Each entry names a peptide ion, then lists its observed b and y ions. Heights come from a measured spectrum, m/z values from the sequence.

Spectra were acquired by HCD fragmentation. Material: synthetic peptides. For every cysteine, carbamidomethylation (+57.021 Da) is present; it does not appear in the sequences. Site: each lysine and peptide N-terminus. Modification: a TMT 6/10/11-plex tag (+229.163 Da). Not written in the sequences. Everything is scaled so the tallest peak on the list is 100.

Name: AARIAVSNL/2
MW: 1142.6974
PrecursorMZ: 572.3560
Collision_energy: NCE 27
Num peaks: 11
132.102 4 y1
246.145 23 y2
301.207 10 b1
333.177 23 y3
356.737 10 b5^2+
406.271 20 b6^2+
449.787 22 b7^2+
506.809 100 b8^2+
811.535 15 b6
843.505 8 y8
898.567 9 b7

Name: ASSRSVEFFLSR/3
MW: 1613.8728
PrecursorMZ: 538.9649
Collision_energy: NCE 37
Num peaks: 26
175.119 100 y1
261.655 3 y4^2+
262.151 21 y2
301.207 12 b1
316.190 44 b4^2+
335.190 1 y5^2+
359.706 15 b5^2+
375.235 27 y3
388.239 16 b2
409.240 7 b6^2+
473.761 66 b7^2+
475.271 19 b3
522.303 41 y4
547.296 70 b8^2+
570.812 3 y9^2+
620.830 85 b9^2+
657.844 10 y11^2+
669.372 78 y5
677.372 36 b10^2+
720.888 47 b11^2+
798.414 60 y6
897.483 18 y7
946.516 4 b7
984.515 34 y8
1093.584 5 b8
1240.652 8 b9

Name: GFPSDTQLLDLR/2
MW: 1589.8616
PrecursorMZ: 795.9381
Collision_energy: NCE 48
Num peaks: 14
175.119 50 y1
287.192 47 b1
288.203 100 y2
403.230 2 y3
434.260 30 b2
516.314 1 y4
618.345 6 b4
629.398 1 y5
733.372 24 b5
757.457 1 y6
834.419 4 b6
858.504 6 y7
962.478 5 b7
1157.616 1 y10

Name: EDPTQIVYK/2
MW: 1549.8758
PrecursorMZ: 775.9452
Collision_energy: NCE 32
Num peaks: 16
359.213 15 b1
376.276 19 y1
474.240 100 b2
539.339 30 y2
571.292 2 b3
638.407 21 y3
672.340 4 b4
751.492 10 y4
800.399 17 b5
879.550 5 y5
913.483 15 b6
980.598 3 y6
1012.551 13 b7
1077.651 48 y7
1175.615 5 b8
1192.677 7 y8

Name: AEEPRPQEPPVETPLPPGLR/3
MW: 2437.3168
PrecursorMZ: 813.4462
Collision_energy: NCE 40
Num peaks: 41
175.119 55 y1
270.169 5 y5^2+
288.203 3 y2
301.207 29 b1
406.727 17 b5^2+
430.250 46 b2
442.277 13 y4
455.253 1 b6^2+
519.282 9 b7^2+
539.330 53 y5
559.292 100 b3
583.804 52 b8^2+
588.343 3 y11^2+
632.330 24 b9^2+
636.869 20 y12^2+
652.414 6 y6
656.345 6 b4
680.857 11 b10^2+
730.391 25 b11^2+
749.467 50 y7
794.912 51 b12^2+
812.446 5 b5
813.946 3 y15^2+
845.436 34 b13^2+
850.515 39 y8
893.962 9 b14^2+
940.523 73 y17^2+
950.504 13 b15^2+
979.557 21 y9
1005.044 6 y18^2+
1037.558 2 b7
1069.566 4 y19^2+
1078.625 10 y10
1132.610 14 b19^2+
1166.600 13 b8
1175.678 30 y11
1272.731 93 y12
1401.774 5 y13
1459.774 2 b11
1588.817 3 b12
1626.885 17 y15

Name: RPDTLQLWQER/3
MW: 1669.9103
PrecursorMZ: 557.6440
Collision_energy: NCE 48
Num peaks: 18
175.119 58 y1
193.639 9 b1^2+
299.679 100 b3^2+
304.162 12 y2
350.203 15 b4^2+
386.271 9 b1
406.745 10 b5^2+
432.220 19 y3
470.774 44 b6^2+
527.316 10 b7^2+
598.351 19 b3
618.299 24 y4
699.399 6 b4
731.383 17 y5
812.483 7 b5
859.442 9 y6
940.541 8 b6
1073.574 7 y8

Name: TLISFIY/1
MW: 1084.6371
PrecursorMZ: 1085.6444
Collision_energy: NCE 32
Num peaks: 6
331.218 43 b1
444.302 100 b2
557.386 87 b3
644.418 84 b4
791.486 67 b5
904.570 43 b6